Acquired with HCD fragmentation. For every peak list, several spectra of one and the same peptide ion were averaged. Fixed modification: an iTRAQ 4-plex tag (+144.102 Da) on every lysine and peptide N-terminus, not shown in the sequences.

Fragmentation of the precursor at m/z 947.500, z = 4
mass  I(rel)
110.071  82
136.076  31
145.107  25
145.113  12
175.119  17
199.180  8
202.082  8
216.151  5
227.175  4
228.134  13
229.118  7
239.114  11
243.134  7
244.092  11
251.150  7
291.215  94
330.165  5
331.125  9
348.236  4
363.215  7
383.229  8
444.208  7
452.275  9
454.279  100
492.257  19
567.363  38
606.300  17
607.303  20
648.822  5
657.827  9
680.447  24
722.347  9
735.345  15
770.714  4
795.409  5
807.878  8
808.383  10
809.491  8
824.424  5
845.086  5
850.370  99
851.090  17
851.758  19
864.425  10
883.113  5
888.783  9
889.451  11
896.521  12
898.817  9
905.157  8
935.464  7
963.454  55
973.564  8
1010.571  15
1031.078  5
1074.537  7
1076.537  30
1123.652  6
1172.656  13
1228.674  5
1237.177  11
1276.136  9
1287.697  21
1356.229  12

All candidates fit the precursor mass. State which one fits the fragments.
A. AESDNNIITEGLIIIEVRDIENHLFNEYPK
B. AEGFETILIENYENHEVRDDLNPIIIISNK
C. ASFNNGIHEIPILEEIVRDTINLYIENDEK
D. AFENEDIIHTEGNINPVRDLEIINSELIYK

Result: D, AFENEDIIHTEGNINPVRDLEIINSELIYK.

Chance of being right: 0.99
Identified fragments:
y2	454.279
b6	850.370
y1	291.215
Imm-H	110.071
b7	963.454
y3	567.363
Imm-Y	136.076
b8	1076.537
intact tag	145.107
y4	680.447
y21²⁺	1287.697
b9²⁺	607.303
b3	492.257
b21³⁺	851.090
b4	606.300
y7	1010.571
b5	735.345
int(NI)	228.134
y19²⁺	1172.656
y22²⁺	1356.229
y6	896.521
int(HT)	239.114
y20²⁺	1237.177
int(EN)	244.092
b13²⁺+i	808.383
b14²⁺	864.425
b22³⁺	888.783
int(NSE)	331.125
b11²⁺	722.347
b10²⁺	657.827
b21²⁺	1276.136
y15²⁺	973.564
int(NS)	202.082
b13²⁺	807.878
y5	809.491
int(II-CO)	199.180
b2	363.215
int(IH)	251.150
int(INSE)	444.208
int(DI)	229.118
int(LE)	243.134
a7	935.464
y8	1123.652
int(SEL)	330.165
b10-H2O²⁺	648.822
int(II)	227.175